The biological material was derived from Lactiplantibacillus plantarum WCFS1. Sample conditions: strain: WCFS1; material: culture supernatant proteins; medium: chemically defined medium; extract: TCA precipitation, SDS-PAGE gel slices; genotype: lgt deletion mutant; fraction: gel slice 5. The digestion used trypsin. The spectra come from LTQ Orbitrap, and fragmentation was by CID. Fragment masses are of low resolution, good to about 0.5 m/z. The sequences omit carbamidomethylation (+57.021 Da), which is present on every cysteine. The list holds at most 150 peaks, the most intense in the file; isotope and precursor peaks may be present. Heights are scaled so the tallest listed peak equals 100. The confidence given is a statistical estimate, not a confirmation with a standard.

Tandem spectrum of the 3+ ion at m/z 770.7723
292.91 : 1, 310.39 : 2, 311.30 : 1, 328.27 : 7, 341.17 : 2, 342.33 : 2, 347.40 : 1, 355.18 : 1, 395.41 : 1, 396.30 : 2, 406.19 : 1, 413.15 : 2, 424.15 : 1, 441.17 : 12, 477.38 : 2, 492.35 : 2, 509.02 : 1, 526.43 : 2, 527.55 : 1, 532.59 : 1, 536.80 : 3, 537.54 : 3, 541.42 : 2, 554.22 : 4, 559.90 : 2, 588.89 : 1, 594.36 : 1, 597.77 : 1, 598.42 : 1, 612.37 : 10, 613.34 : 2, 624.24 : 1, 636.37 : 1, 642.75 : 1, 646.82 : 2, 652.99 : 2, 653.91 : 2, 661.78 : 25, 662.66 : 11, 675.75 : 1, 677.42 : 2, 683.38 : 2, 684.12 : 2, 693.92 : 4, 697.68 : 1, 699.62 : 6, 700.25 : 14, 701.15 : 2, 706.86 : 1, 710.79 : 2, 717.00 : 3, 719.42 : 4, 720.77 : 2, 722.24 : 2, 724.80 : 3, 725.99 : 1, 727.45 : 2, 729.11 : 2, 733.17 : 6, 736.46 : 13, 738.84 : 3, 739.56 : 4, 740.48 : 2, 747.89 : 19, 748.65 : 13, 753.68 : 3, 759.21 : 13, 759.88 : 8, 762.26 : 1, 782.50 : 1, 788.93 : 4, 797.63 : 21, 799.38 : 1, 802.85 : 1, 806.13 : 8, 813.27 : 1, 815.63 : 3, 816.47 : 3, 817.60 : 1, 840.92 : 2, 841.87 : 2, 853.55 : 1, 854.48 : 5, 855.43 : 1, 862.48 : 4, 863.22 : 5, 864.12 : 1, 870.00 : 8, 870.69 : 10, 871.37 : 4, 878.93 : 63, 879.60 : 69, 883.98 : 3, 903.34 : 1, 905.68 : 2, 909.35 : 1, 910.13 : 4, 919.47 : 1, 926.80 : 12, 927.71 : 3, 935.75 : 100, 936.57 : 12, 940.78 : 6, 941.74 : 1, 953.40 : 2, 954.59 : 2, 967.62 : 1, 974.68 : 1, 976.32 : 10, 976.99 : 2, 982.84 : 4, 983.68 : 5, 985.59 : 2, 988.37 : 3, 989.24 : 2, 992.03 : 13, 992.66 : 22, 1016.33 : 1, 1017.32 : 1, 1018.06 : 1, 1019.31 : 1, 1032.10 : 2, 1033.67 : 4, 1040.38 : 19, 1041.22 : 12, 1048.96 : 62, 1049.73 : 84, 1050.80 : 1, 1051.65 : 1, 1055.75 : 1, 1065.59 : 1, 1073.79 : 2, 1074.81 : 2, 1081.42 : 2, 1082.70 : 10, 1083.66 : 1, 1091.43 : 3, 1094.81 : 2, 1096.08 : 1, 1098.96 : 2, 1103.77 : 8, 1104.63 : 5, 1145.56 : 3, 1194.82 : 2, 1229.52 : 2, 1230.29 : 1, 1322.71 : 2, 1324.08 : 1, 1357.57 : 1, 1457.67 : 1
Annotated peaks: 612.37 = y_5, 854.48 = y_7 +NK, 719.42 = y_12 2+, 747.89 = y_13 2+ +G, 797.63 = y_14 2+ +V, 878.93 = y_15 2+ +Y, 935.75 = y_16 2+ +I, 992.03 = y_17 2+ +L, 1048.96 = y_18 2+ +N, 328.27 = b_3 +NVN, 441.17 = b_4 +L, 554.22 = b_5 +I, 816.47 = b_7 +YV, 988.37 = b_9 +GD, 729.11 = b_13 2+, 1082.70 = b_19 2+, 870.00 = y_15-H2O 2+, 926.80 = y_16-H2O 2+, 661.78 = y_11 2+ or y_17 3+, 613.34 = y_5 M+1, 817.60 = b_7 M+1, 855.43 = y_7 M+1, 989.24 = b_9 M+1
Top candidate: NVNLIYVGDKLQVNKHQTVK (prob. 0.99)
PTMs: none
Formula: C103H172N30O30
Theoretical neutral mass: 2309.2856 Da
From protein: Extracellular transglycosylase, with LysM peptidoglycan binding domain (lp_2847, F9URU9)
Taxon: Lactiplantibacillus plantarum